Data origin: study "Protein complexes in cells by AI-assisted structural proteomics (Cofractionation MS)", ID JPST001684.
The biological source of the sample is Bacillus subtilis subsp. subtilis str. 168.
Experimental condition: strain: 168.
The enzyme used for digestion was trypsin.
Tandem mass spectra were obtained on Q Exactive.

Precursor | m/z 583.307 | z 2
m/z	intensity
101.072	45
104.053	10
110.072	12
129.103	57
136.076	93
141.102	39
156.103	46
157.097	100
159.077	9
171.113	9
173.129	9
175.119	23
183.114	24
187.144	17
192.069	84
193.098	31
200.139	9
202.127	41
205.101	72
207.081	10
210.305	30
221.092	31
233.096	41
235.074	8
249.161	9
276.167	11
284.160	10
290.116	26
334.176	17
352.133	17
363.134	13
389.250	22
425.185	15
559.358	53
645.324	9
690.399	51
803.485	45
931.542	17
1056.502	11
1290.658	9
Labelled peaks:
* 101.072 = immonium Q
* 104.053 = immonium M
* 175.119 = y1
* 207.081 = a2
* 235.074 = b2
* 276.167 = y2
* 363.134 = b3
* 389.250 = y3
* 559.358 = y5
* 690.399 = y6
* 803.485 = y7
* 931.542 = y8
Top candidate: M[Oxidation]SQLMGIITR (99%)
Molecular formula: C48H88N14O15S2
Theoretical neutral mass: 1164.5995 Da
Explained intensity: 26%
Bond coverage: 7 of 9
Order not shown by the fragments: M1-S2, G6-I7